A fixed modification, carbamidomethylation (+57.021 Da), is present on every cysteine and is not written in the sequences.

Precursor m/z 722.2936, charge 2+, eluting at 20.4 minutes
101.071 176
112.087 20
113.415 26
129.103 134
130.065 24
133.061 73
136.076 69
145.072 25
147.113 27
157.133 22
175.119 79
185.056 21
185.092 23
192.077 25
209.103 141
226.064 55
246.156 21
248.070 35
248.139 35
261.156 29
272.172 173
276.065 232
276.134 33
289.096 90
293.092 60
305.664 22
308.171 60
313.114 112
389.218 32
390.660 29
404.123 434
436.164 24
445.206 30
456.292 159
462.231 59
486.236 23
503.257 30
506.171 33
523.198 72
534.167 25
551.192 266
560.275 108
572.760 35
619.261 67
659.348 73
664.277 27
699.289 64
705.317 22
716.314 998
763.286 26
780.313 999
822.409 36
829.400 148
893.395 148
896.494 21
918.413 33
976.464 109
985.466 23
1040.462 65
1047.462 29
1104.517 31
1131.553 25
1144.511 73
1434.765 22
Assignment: DCQFLPGGSM(+15.99)CR
Conf.: fairly high, 90%
PTMs: oxidation on M10
Matched intensity: 64%
Cleavages seen: 5 of 11
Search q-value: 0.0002
Protein match: Disintegrin and metalloproteinase domain-containing protein 9 (Adam9, Q61072)
Protein positions: 463-474
Precursor neutral mass: 1442.573 Da
Order taken from the database: D1-C2, P6-C11
Labelled peaks:
ion	m/z
y7	780.313
y7-CH4SO	716.314
b3	404.123
b4	551.192
b2	276.065
imm(Q)	101.071
y8	893.395
y8-CH4SO	829.400
y9-CH4SO	976.464
y1	175.119
a4	523.198
y6-CH4SO	619.261
y9	1040.462
a2	248.070
internal QFL	389.218
y7++	390.660
b5	664.277
y7-NH3	763.286
b4-NH3	534.167
internal CQF	436.164
imm(R-NH3)	112.087

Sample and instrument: Organism: Mus musculus. Conditions of this sample: strain: NIH3T3; material: cell lysate; extract: biotinylated 20(S)-hydroxycholesterol probe pulldown. Enzymatic digestion was performed using trypsin. The fragmentation method was HCD.